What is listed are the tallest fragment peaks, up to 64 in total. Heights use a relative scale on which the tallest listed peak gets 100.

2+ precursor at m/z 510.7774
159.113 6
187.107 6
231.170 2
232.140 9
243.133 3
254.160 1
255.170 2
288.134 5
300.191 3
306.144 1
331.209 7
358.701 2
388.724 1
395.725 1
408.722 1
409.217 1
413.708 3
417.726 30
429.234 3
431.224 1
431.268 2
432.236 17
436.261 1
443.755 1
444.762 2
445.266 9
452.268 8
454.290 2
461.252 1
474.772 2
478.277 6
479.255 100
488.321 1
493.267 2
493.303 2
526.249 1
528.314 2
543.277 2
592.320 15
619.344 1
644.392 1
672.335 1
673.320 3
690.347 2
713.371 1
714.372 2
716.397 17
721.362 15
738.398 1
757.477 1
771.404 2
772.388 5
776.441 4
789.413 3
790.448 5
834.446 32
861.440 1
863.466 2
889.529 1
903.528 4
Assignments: a2 159.113, b2 187.107, y2 232.140, internal-LE 243.133, b3 300.191, y3 331.209, y7-H2O++ 408.722, y7-NH3++ 409.217, y7++ 417.726, b4 429.234, y4-NH3 461.252, y4 478.277, b5-NH3 526.249, b5 543.277, y5 592.320, b6-H2O 672.335, b6-NH3 673.320, b6 690.347, y6 721.362, b7-H2O 771.404, b7-NH3 772.388, b7 789.413, y7 834.446
Matches:
1) SVLENFVGR: 99%
Modifications: none; Elemental formula: C45H73N13O14; Calculated mass: 1019.5400 Da; Error: +0.2 ppm; Share of listed intensity explained: 42%; Backbone bonds with an ion: 6 of 8; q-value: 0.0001

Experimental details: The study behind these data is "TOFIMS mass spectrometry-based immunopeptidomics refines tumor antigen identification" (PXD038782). The analysed material came from Homo sapiens. Conditions of this sample: extract: HLA ligand immunoaffinity purification; method: Orbitrap Fusion Lumos DDA. The peptides were not produced by a protease digestion step. Peptides were fragmented with CID.